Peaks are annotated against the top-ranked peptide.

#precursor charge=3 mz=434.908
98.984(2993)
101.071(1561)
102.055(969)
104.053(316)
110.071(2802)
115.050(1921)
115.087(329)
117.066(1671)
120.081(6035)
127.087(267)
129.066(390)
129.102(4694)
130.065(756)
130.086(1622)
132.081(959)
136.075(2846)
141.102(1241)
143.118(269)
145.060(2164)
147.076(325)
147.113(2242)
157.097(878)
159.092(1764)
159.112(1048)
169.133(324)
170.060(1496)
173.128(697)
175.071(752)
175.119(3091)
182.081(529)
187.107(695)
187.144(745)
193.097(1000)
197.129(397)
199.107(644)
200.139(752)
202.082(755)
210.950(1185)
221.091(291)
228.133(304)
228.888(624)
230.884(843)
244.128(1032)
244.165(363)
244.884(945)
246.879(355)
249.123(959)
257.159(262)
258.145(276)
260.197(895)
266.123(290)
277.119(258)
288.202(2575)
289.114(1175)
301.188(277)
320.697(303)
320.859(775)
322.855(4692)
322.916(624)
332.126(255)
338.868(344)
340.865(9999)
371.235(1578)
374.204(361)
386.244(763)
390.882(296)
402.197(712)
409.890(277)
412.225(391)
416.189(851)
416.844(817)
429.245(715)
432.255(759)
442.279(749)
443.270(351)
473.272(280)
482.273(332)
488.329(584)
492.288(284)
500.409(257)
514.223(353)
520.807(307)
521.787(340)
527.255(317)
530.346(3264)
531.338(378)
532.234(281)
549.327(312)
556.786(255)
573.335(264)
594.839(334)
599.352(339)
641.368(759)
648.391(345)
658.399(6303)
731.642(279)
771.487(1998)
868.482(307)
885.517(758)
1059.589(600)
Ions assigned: 175.119 [y1] | 288.202 [y2] | 658.399 [y4] | 771.487 [y5] | 386.244 [y5 2+] | 885.517 [y6] | 443.270 [y6 2+] | 1059.589 [y8] | 145.060 [b2] | 244.128 [b3] | 532.234 [b6] | 257.159 [y3-NH3 2+] | 641.368 [y4-NH3] | 521.787 [y8-NH3 2+] | 514.223 [b6-H2O] | 117.066 [a2] | 289.114 [SSN internal] | 402.197 [SSNI internal] | 101.071 [imm(Q)]
Possible sequences:
1. SGVSSNIQK[+114.0429]LR [near certain]
Mods: a diglycine remnant of ubiquitin on K9
Formula: C53H95N19O19
Calculated mass: 1301.7052 Da
Share of listed intensity explained: 24%
Bond coverage: 7 of 10
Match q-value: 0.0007
Organism: Mus musculus
Termini: one end was not made by the enzyme

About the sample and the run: The sample was sourced from Mus musculus. Sample details: material: macrophages; treatment: vehicle (PBS); extract: K-ε-GG ubiquitin remnant peptide enrichment. Proteins were digested with trypsin. Mass spectrometer Q Exactive, fragmentation HCD.